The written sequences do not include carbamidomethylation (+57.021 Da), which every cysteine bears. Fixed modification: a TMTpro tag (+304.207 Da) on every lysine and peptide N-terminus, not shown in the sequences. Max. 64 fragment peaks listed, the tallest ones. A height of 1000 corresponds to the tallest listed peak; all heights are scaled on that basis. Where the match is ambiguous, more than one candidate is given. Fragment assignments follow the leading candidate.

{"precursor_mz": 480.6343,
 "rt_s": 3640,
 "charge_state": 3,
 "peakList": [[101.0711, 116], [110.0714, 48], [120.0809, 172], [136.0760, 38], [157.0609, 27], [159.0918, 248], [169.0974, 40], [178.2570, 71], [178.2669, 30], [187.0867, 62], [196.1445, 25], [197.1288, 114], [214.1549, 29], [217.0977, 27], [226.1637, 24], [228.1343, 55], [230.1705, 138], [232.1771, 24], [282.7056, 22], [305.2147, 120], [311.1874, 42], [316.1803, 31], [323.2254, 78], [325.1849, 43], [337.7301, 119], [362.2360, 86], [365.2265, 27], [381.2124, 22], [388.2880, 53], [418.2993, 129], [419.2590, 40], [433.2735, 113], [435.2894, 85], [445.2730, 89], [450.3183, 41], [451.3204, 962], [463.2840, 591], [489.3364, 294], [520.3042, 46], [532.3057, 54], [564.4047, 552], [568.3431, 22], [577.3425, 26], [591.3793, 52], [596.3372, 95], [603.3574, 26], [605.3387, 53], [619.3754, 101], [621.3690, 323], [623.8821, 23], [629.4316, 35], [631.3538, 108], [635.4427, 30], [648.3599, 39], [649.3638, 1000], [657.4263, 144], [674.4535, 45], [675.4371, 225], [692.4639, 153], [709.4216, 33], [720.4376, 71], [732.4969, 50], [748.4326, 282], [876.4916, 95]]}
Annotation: {"451.3204": "y1 +K", "226.1637": "y1^2", "564.4047": "y2 +L", "282.7056": "y2^2", "692.4639": "y3 +Q", "362.2360": "b1 +G", "463.2840": "b2 +T", "649.3638": "b3 +W", "748.4326": "b4 +V", "876.4916": "b5 +Q", "674.4535": "y3-H2O", "675.4371": "y3-NH3", "445.2730": "b2-H2O", "631.3538": "b3-H2O", "435.2894": "a2", "621.3690": "a3", "720.4376": "a4", "228.1343": "int VQ", "101.0711": "Q immonium", "159.0918": "W immonium", "305.2147": "tag ion"}
Candidate peptides:
* GTWVQLK, probability 0.99
Molecular formula: C55[13C]14H112N12[15N]4O16
Monoisotopic mass: 1438.8793 Da
Matched intensity: 66%
Cleavages seen: 6 of 6
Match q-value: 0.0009
Protein: Large ribosomal subunit protein eL21 (Rpl21, O09167)
Measured neutral mass: 1438.881 Da

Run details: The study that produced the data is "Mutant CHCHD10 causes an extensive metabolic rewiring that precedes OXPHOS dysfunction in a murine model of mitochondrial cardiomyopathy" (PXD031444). Source species: Mus musculus. The sample: material: heart. Proteins were cut into peptides with trypsin. The mass spectrometer used was Orbitrap Fusion Lumos, with HCD as the fragmentation method.